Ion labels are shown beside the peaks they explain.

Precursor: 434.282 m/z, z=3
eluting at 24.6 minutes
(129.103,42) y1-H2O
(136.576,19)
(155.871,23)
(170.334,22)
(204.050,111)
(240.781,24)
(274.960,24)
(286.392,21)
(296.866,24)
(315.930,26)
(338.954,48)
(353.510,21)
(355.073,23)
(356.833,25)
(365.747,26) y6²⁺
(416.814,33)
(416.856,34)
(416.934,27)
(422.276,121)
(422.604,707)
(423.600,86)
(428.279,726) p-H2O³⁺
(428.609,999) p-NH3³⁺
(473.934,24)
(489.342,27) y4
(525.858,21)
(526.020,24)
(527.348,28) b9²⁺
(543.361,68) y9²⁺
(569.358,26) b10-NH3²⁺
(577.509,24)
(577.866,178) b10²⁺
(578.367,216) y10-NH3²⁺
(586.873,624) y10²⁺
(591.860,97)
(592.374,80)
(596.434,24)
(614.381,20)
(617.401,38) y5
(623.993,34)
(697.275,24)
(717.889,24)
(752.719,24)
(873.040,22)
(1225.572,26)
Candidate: KSIKNIQKITK
Match confidence: 99%
Could also be: none found
Modified residues: none; Intensity explained: 61%; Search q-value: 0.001; From protein: ATP synthase F(1) complex subunit gamma, mitochondrial (ATP5F1C, P36542); Location: 36-46

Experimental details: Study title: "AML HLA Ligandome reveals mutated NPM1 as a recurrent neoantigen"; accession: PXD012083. The sample under study is from Homo sapiens. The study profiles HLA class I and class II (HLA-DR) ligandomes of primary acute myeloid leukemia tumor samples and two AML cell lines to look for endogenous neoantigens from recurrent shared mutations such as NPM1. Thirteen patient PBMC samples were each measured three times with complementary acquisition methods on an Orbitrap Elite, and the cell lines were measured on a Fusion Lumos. Conditions of this sample: material: peripheral blood mononuclear cells; clinical group: acute myeloid leukemia; extract: HLA-bound peptides (immunoprecipitation). Protease: none. Fragmentation mode: CID.